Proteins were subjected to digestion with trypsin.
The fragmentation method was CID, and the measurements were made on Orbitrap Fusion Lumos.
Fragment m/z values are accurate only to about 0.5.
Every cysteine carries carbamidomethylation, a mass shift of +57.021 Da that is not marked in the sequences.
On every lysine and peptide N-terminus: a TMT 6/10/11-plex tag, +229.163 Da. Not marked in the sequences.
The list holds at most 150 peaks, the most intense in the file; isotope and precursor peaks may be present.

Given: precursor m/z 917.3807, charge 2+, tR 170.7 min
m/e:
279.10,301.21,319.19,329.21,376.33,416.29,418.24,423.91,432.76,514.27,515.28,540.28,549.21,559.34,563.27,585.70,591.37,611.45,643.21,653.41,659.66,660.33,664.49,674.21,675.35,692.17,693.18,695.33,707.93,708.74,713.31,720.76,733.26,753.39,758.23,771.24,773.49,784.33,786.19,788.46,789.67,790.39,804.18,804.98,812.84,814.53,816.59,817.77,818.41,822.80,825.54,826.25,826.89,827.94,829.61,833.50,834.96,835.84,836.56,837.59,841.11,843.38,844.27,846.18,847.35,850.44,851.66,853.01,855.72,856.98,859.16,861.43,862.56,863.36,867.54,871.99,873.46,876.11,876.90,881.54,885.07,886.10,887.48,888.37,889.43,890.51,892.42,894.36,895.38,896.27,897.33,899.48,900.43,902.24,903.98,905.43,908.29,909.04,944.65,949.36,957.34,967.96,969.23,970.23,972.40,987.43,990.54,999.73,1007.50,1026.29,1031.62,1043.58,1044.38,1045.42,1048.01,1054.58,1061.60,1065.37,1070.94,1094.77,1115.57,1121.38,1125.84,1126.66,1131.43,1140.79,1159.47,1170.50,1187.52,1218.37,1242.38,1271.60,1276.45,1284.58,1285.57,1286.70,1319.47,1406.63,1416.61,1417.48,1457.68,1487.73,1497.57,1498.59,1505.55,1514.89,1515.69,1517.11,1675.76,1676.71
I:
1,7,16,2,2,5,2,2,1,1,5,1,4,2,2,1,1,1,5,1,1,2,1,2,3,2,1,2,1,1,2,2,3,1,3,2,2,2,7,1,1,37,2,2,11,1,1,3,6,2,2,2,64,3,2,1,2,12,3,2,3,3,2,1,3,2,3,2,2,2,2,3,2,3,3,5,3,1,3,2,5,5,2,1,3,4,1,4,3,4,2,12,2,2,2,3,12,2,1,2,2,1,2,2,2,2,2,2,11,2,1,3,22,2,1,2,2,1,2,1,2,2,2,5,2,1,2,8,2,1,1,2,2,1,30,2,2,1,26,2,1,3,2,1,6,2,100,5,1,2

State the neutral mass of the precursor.
The expression (m/z − 1.00728) × 2 evaluates to 1832.747 Da.

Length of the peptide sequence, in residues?
12 residues.

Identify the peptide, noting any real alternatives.
VWCDGCYDMVHY
Reliability: 99%

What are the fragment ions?
y2 at 319.19 | y3 at 418.24 | y4 at 549.21 | y7 at 987.43 | y8 at 1044.38 | y10 at 1319.47 | y11 at 1505.55 | b1 at 329.21 | b2 at 515.28 | b3 at 675.35 | b4 at 790.39 | b5 at 847.35 | b6 at 1007.50 | b7 at 1170.50 | b8 at 1285.57 | b9 at 1416.61 | b10 at 1515.69 | b11^2 at 826.89 | parent-H2O^2 at 908.29 | y8 iso1 at 1045.42 | b8 iso1 at 1286.70 | b9 iso1 at 1417.48

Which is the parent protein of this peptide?
Ethanolamine-phosphate cytidylyltransferase (Pcyt2, O88637), residues 25 to 36.

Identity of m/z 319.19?
mz=319.19; ion=y2; description=the last 2 residues (HY), charge 1+

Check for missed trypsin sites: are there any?
No.